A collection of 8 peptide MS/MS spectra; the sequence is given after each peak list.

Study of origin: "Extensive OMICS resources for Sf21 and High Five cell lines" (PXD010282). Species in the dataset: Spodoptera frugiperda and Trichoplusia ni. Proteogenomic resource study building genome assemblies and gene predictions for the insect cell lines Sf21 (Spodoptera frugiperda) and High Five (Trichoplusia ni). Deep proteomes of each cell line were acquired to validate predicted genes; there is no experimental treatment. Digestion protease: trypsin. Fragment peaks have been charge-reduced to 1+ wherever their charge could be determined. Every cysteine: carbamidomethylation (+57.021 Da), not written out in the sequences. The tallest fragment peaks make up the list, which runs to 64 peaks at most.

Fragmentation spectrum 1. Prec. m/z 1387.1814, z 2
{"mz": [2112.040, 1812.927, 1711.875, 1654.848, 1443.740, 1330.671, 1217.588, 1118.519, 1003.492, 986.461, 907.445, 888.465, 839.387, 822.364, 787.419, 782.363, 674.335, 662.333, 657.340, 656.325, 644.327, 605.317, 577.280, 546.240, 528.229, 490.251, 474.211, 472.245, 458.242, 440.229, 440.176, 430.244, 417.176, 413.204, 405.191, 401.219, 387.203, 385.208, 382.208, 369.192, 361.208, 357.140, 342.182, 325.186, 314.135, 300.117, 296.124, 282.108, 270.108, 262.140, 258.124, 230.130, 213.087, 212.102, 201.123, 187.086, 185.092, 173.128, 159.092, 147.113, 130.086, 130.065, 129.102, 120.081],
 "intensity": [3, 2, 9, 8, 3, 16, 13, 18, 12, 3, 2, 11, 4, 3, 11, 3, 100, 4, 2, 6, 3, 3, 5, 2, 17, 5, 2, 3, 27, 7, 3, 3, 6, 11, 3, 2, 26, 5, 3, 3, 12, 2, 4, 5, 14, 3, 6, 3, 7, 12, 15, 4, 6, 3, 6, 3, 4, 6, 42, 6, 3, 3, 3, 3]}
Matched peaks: y1 = 147.113, y2 = 262.140, y3 = 361.208, y4 = 490.251, y5 = 577.280, y6 = 674.335, y7 = 787.419, y8 = 888.465, y9 = 1003.492, y10 = 1118.519, y11 = 1217.588, y12 = 1330.671, y15 = 1654.848, y16 = 1711.875, y17 = 1812.927, y20 = 2112.040, b2 = 201.123, b3 = 387.203, b4 = 458.242, b6 = 662.333, y1-H2O = 129.102, y1-NH3 = 130.086, y4-H2O = 472.245, y6-H2O = 656.325, y9-NH3 = 986.461, b3-H2O = 369.192, b4-H2O = 440.229, a2 = 173.128, a4 = 430.244, int(PS) = 185.092, int(PN) = 212.102, int(PD) = 213.087, int(WA-CO) = 230.130, int(WA) = 258.124, int(GPD) = 270.108, int(PDS-H2O) = 282.108, int(PSE-H2O) = 296.124, int(PDS) = 300.117, int(PSE) = 314.135, int(PNI) = 325.186, int(GPDS) = 357.140, int(GPNI) = 382.208, int(WAF) = 405.191, int(PSEV) = 413.204, int(FGPD) = 417.176, int(PSEVD) = 528.229, Imm-F = 120.081, Imm-W = 159.092
Likeliest peptide: SIWAFGPDSTGPNILVDDTLPSEVDK
Assignment confidence: 0.99
Other candidates: none

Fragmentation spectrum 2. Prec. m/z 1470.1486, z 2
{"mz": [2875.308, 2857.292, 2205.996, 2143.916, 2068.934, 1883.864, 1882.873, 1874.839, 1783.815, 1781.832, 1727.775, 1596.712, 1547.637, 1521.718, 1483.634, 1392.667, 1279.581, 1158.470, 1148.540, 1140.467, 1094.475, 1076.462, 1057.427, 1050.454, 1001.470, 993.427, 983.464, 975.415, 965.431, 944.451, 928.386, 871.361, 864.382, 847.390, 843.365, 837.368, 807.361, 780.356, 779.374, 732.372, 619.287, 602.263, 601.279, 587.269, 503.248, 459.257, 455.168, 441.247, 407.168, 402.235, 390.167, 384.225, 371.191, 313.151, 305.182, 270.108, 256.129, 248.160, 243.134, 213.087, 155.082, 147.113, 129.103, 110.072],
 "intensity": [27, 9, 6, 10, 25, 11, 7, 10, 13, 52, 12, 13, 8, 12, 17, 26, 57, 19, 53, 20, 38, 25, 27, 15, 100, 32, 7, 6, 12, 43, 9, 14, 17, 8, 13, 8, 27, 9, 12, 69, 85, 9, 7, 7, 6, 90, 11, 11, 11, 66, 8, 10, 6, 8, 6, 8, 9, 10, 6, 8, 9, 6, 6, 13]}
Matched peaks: y1 = 147.113, y2 = 248.160, y3 = 305.182, y4 = 402.235, y5 = 459.257, y6 = 619.287, y7 = 732.372, y8 = 847.390, y9 = 944.451, y10 = 1001.470, y11 = 1148.540, y12 = 1279.581, y13 = 1392.667, y14 = 1521.718, y16 = 1781.832, y17 = 1882.873, y19 = 2068.934, y20 = 2205.996, b2 = 243.134, b3 = 371.191, b5 = 587.269, b7 = 871.361, b8 = 928.386, b9 = 1057.427, b10 = 1158.470, b13 = 1547.637, y1-H2O = 129.103, y4-H2O = 384.225, y5-H2O = 441.247, y6-H2O = 601.279, y6-NH3 = 602.263, y10-H2O = 983.464, b7-CH4SO = 807.361, b8-CH4SO = 864.382, b9-CH4SO = 993.427, b10-CH4SO = 1094.475, b10-H2O = 1140.467, b13-CH4SO = 1483.634, b14-CH4SO = 1596.712, b16-CH4SO = 1874.839, b19-CH4SO = 2143.916, a7 = 843.365, int(GP) = 155.082, int(PD) = 213.087, int(PGT) = 256.129, int(GPD) = 270.108, int(GPGT) = 313.151, int(PYE) = 390.167, int(PYEI) = 503.248, Imm-H = 110.072, y17 isotope = 1883.864
Likeliest peptide: LEQTDM[Oxidation]HGETPYEIMFGPDICGPGTK
Assignment confidence: 0.99
Other candidates: none
Taxon: Spodoptera frugiperda

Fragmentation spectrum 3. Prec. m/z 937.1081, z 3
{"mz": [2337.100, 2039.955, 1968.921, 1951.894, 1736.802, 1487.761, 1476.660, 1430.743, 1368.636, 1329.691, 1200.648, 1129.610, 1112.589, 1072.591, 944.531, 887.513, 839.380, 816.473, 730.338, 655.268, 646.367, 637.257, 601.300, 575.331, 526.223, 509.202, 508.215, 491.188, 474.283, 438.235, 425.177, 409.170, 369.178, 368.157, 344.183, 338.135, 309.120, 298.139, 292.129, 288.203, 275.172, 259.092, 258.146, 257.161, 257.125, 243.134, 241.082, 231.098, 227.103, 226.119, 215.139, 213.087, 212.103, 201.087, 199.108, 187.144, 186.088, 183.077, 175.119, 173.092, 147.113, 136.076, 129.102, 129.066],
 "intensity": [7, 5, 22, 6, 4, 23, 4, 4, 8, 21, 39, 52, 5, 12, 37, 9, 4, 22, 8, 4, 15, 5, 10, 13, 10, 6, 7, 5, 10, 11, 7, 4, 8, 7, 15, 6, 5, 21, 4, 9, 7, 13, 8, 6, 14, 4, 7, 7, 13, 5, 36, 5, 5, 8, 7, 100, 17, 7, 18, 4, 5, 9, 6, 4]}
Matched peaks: y1 = 147.113, y2 = 275.172, y3 = 438.235, y4 = 601.300, y5 = 730.338, y15 = 1968.921, y16 = 2039.955, y19 = 2337.100, b2 = 215.139, b3 = 344.183, y1-H2O = 129.102, y2-H2O = 257.161, y2-NH3 = 258.146, y15-NH3 = 1951.894, a2 = 187.144, int(PEA) = 298.139, int(PEAA) = 369.178, Imm-Y = 136.076
Likeliest peptide: TIEEPEAAPQTNHNFWTIEYYQK
Assignment confidence: 0.90
Other candidates: none
Taxon: Spodoptera frugiperda

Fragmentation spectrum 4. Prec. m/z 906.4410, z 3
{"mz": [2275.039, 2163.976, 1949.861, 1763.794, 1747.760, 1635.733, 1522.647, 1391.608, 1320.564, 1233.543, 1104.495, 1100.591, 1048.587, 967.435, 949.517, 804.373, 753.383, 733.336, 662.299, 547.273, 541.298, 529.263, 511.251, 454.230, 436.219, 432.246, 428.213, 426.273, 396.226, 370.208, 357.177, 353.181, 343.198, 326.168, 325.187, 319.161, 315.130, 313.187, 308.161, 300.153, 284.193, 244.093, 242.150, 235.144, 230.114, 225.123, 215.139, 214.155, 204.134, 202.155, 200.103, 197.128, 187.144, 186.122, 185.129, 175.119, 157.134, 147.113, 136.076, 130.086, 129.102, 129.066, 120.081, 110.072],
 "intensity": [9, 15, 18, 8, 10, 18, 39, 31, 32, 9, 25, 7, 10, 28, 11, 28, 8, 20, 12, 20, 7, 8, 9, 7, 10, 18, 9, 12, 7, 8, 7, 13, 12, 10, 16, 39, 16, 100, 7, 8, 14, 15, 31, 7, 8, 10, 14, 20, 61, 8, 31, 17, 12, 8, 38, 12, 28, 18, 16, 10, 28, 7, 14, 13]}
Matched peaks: y1 = 147.113, y2 = 204.134, y3 = 319.161, y4 = 432.246, y5 = 547.273, y6 = 662.299, y7 = 733.336, y8 = 804.373, y9 = 967.435, y10 = 1104.495, y11 = 1233.543, y12 = 1320.564, y13 = 1391.608, y14 = 1522.647, y15 = 1635.733, y16 = 1763.794, y18 = 1949.861, y20 = 2163.976, b2 = 185.129, b3 = 313.187, b4 = 426.273, y1-H2O = 129.102, y1-NH3 = 130.086, y2-H2O = 186.122, y5-H2O = 529.263, y21-NH3 = 2275.039, a2 = 157.134, int(TL-CO) = 187.144, int(TL-H2O) = 197.128, int(AQ) = 200.103, int(QL-CO) = 214.155, int(TL) = 215.139, int(QT) = 230.114, int(QL) = 242.150, int(DQ) = 244.093, int(LAD) = 300.153, int(ADQ) = 315.130, int(LQT-H2O) = 325.187, int(LQT) = 343.198, int(DQL) = 357.177, int(QLQ) = 370.208, int(LADQ) = 428.213, Imm-H = 110.072, Imm-Y = 136.076
Likeliest peptide: IAQLQTLADQLMASEHYAADDIDGK
Assignment confidence: 0.99
Other candidates: none
Taxon: Spodoptera frugiperda

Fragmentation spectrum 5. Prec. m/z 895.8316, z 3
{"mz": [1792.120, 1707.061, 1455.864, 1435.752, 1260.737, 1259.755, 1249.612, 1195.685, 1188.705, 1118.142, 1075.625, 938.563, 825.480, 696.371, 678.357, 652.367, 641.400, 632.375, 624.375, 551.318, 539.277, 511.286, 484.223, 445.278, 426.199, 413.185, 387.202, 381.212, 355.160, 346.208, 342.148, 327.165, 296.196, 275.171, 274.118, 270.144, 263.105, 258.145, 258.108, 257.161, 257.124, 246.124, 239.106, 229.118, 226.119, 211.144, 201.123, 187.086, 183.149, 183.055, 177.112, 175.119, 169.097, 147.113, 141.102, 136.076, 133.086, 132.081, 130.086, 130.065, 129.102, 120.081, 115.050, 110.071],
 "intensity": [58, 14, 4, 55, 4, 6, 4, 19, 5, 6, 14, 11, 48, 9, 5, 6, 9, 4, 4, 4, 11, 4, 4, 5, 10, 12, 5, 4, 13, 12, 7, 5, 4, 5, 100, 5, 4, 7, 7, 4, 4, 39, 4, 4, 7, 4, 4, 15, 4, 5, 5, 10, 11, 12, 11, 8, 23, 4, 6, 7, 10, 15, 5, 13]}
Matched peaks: y1 = 147.113, y2 = 275.171, y3 = 346.208, y4 = 445.278, y6 = 641.400, y8 = 825.480, y9 = 938.563, y10 = 1075.625, y11 = 1188.705, y12 = 1259.755, b2 = 274.118, b3 = 387.202, y1-H2O = 129.102, y1-NH3 = 130.086, y2-H2O = 257.161, y2-NH3 = 258.145, y6-NH3 = 624.375, y14-CH4SO = 1455.864, a2 = 246.124, int(PA-CO) = 141.102, int(PA) = 169.097, int(LP-CO) = 183.149, int(LP) = 211.144, int(PAG) = 226.119, int(AGE) = 258.108, int(PVV) = 296.196, int(PAGE) = 355.160, int(PSPV) = 381.212, int(PAGEA) = 426.199, int(PSPVVA) = 551.318, Imm-H = 110.071
Likeliest peptide: SWLPAGEALLQM[Oxidation]IAIHLPSPVVAQK
Assignment confidence: 0.99
Other candidates: none

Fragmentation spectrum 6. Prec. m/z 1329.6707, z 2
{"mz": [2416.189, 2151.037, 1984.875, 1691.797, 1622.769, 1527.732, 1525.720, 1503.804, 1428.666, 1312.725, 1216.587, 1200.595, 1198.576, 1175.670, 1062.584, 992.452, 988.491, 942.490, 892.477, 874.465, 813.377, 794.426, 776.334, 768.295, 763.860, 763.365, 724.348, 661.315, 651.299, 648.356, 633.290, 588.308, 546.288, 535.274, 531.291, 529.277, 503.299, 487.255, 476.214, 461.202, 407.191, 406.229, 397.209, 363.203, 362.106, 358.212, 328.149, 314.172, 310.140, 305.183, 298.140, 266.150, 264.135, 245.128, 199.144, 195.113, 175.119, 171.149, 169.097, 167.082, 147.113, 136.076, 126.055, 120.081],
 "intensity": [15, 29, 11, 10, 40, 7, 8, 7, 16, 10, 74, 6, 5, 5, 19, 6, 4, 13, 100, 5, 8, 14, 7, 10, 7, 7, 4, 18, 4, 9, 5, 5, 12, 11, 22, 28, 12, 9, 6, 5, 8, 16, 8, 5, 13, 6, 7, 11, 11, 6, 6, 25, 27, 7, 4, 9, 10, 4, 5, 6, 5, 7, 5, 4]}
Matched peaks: y1 = 147.113, y3 = 305.183, y4 = 406.229, y5 = 535.274, y6 = 648.356, y8 = 892.477, y10 = 1062.584, y11 = 1175.670, y14 = 1503.804, b2 = 199.144, b3 = 314.172, y8-H2O = 874.465, b6-H2O = 661.315, a2 = 171.149, int(IPF) = 358.212, int(PFLE) = 487.255, Imm-F = 120.081, Imm-Y = 136.076
Likeliest peptide: VVDYTTANQYAEQLGIPFLETSAK
Assignment confidence: 0.99
Other candidates: none

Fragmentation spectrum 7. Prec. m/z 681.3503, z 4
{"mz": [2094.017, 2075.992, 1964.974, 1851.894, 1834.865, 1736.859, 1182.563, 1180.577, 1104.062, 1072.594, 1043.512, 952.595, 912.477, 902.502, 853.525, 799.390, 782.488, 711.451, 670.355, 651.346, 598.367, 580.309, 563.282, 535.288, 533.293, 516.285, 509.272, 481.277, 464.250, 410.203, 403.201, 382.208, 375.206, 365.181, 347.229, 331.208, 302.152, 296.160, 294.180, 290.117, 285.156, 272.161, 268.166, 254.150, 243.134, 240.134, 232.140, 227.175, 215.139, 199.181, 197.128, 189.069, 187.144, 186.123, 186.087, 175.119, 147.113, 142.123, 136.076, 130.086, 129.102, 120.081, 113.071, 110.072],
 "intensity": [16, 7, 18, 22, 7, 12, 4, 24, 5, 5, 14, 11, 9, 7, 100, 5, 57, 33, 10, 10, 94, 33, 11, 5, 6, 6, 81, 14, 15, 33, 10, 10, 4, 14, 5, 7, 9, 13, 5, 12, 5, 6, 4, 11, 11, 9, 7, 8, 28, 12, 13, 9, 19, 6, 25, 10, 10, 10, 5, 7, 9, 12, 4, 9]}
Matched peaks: y1 = 147.113, y3 = 347.229, y5 = 533.293, y6 = 670.355, y7 = 799.390, y8 = 912.477, y9 = 1043.512, y10 = 1180.577, y15 = 1736.859, y16 = 1851.894, y17 = 1964.974, y18 = 2094.017, y19++ = 1104.062, b2 = 215.139, b3 = 272.161, b4 = 403.201, b5 = 516.285, y1-H2O = 129.102, y1-NH3 = 130.086, y16-NH3 = 1834.865, y18-H2O = 2075.992, b2-H2O = 197.128, b3-H2O = 254.150, a2 = 187.144, a4 = 375.206, int(TGM) = 290.117, int(GML) = 302.152, Imm-H = 110.072
Likeliest peptide: ITGMLLEIDNSELLHMLEHGESLK
Assignment confidence: 0.99
Other candidates: none

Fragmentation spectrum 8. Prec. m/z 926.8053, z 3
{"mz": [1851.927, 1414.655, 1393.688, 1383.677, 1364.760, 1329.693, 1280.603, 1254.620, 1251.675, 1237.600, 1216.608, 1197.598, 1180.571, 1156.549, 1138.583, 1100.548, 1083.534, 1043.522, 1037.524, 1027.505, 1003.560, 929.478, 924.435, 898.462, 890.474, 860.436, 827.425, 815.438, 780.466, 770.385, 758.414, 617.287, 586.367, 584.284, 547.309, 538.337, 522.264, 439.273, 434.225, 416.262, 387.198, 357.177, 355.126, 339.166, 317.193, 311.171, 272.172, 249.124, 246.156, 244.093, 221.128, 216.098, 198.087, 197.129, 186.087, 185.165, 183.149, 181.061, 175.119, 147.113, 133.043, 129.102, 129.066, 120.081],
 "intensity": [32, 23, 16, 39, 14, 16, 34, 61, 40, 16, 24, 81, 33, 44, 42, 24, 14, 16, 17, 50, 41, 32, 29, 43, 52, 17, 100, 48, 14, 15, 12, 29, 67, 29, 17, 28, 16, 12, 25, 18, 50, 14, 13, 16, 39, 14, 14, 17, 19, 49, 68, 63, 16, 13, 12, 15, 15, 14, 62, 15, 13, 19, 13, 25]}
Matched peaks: y1 = 175.119, y2 = 246.156, y3 = 317.193, y4 = 416.262, y6 = 586.367, y8 = 758.414, y9 = 815.438, y10 = 929.478, y11 = 1043.522, y11++ = 522.264, y12 = 1100.548, y13 = 1197.598, y14 = 1254.620, y15 = 1414.655, b2 = 249.124, b7 = 770.385, b8++ = 434.225, b11 = 1138.583, b12 = 1251.675, b13 = 1364.760, y13-NH3 = 1180.571, y14-NH3 = 1237.600, a2 = 221.128, int(PV) = 197.129, Imm-F = 120.081, Imm-C(cam) = 133.043
Likeliest peptide: TFPVSTHPSALIICGPGNNGGDGLVAAR
Assignment confidence: 0.99
Other candidates: none